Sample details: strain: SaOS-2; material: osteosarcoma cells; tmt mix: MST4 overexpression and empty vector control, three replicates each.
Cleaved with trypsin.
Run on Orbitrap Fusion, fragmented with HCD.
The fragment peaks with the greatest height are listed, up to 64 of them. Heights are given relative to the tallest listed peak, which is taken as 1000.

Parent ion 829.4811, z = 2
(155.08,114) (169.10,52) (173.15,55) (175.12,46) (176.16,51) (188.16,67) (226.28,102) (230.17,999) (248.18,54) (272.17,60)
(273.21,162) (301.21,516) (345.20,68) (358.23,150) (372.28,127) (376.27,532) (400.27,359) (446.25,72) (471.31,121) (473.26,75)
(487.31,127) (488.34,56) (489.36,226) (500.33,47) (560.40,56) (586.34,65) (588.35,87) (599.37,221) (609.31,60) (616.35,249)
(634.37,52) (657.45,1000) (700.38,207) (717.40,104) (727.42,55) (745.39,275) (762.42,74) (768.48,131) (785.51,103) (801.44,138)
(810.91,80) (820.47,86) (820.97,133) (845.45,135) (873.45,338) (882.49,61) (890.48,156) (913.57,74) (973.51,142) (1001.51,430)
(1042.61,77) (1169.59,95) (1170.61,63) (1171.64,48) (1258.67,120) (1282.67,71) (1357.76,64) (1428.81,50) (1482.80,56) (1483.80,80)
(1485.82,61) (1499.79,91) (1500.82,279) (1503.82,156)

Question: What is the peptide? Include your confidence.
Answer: (tmt)-AVSEEQQPALK(tmt)
Chance of being right: 99%
Could also be: none found

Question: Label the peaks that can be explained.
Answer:
* 169.10 = internal PA
* 230.17 = whole tag
* 273.21 = a1
* 301.21 = b1
* 372.28 = a2
* 376.27 = y1
* 400.27 = b2
* 487.31 = b3
* 489.36 = y2
* 560.40 = y3
* 588.35 = a4
* 616.35 = b4
* 657.45 = y4
* 717.40 = a5
* 745.39 = b5
* 768.48 = y5-NH3
* 785.51 = y5
* 820.47 = p-H2O 2+
* 820.97 = p-NH3 2+
* 845.45 = a6
* 873.45 = b6
* 913.57 = y6
* 973.51 = a7
* 1001.51 = b7
* 1042.61 = y7
* 1169.59 = b9
* 1171.64 = y8
* 1258.67 = y9
* 1282.67 = b10
* 1357.76 = y10

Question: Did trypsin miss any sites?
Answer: It has none.

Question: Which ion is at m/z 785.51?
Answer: At m/z 785.51: y5, corresponding to the last 5 residues (QPALK), charge 1+.

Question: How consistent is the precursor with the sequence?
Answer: The computed m/z is 829.4799; the error is therefore +1.5 ppm.

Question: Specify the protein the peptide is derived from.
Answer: ATP-binding cassette sub-family F member 1 (ABCF1, Q8NE71), residues 164 to 174.